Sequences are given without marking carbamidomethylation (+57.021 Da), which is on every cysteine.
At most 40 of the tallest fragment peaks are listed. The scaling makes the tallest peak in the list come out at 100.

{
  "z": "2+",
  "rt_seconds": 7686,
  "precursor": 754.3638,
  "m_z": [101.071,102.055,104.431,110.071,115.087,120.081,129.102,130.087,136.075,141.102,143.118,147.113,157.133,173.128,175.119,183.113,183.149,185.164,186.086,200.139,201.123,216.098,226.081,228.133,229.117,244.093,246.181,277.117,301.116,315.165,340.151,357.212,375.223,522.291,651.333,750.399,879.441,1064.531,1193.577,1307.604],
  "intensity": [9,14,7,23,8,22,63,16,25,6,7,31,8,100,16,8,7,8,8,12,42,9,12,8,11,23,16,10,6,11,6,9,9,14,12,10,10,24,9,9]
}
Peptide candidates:
1) SLNEGQEVEFEVK	99%
Mods: none | Theoretical neutral mass: 1506.7202 Da | Backbone bonds with an ion: 10 of 12 | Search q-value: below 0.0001 | Protein: 7.4 kDa cold shock protein (cspA, A0ABR4RJ71) | Residues: 42-54 | Organism: Bordetella bronchiseptica | Residues the ladder does not order: S1-L2, G5-Q6
Fragment annotation: 173.128 = a2, 129.102 = y1-H2O, 201.123 = b2, 147.113 = y1, 1064.531 = y9, 244.093 = int(NE), 120.081 = immonium F, 246.181 = y2, 130.087 = y1-NH3, 102.055 = immonium E, 522.291 = y4, 200.139 = int(LN-CO), 651.333 = y5, 226.081 = int(NE-H2O), 229.117 = int(EV), 315.165 = b3, 277.117 = int(EF), 750.399 = y6, 879.441 = y7, 375.223 = y3, 1307.604 = y11, 1193.577 = y10, 216.098 = int(NE-CO), 357.212 = y3-H2O, 101.071 = immonium Q, 183.113 = b2-H2O, 228.133 = int(LN), 186.086 = int(GQ), 301.116 = int(NEG)

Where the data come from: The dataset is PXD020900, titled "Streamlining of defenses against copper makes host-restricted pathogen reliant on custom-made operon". This sample is of Bordetella bronchiseptica origin. Experimental condition: material: cells; medium: Stainer-Scholte medium. Peptides were produced with trypsin as the protease. The experiment used Q Exactive as its mass spectrometer.